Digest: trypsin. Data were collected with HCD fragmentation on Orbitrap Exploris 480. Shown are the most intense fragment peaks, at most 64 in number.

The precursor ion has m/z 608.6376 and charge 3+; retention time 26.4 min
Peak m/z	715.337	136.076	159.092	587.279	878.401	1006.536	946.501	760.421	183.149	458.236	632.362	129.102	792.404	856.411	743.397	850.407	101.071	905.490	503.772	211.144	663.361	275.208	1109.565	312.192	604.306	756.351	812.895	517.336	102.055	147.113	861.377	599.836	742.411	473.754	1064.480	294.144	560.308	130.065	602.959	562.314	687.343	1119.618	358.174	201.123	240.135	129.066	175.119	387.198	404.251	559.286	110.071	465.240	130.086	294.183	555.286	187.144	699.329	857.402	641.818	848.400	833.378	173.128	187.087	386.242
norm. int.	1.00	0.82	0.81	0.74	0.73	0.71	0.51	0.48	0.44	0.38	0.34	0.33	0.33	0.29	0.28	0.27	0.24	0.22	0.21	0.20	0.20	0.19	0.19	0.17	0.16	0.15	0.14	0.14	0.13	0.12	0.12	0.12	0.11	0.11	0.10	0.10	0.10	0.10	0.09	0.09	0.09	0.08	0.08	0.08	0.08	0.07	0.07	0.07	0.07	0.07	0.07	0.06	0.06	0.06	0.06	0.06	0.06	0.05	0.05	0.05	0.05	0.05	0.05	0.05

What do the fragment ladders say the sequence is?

For the precursor at m/z 608.6376 in charge state 3+, the neutral mass is 1822.891 Da.

Take water plus a proton (19.018) as the start and read the y series from the C-terminus:
y1 147.113: +128.095 = K
y2 275.208: +128.095 = K
y3 404.251: +129.043 = E
y4 517.336: +113.085 = L/I
y5 632.362: +115.026 = D
y6 760.421: +128.059 = Q
y7 946.501: +186.080 = W
y8 1109.565: +163.064 = Y
What is left from the last y ion to MH+: 714.33 = a gap, left open

The b series goes from the N-terminus, and its starting value is a proton (1.007):
b ion 387.198: +386.191 = a gap, left open
b ion 458.236: +71.038 = A
b ion 587.279: +129.043 = E
b ion 715.337: +128.058 = Q
b ion 878.401: +163.064 = Y
b ion 1064.480: +186.079 = W

The steps fix (386.191 Da)AEQYWQDLEKK, where a mass stands for residues that they leave open. Each L may be isoleucine.

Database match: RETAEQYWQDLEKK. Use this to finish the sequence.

RET accounts for the 386.191 gap (calc. 386.191).
Total: 1822.885 Da calculated, 1822.891 Da from the precursor.

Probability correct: 0.99
What each peak is:
mz,ion
101.071,immonium Q
102.055,immonium E
129.102,y1-H2O
130.086,y1-NH3
136.076,immonium Y
147.113,y1
159.092,immonium W
275.208,y2
294.144,b5 2+
358.174,b6 2+
386.242,y3-H2O
387.198,b3
404.251,y3
458.236,b4
465.240,y7-NH3 2+
473.754,y7 2+
517.336,y4
555.286,y8 2+
559.286,a5
587.279,b5
602.959,parent-NH3 3+
632.362,y5
687.343,a6
715.337,b6
742.411,y6-H2O
743.397,y6-NH3
760.421,y6
850.407,a7
861.377,b7-NH3
878.401,b7
946.501,y7
1064.480,b8
1109.565,y8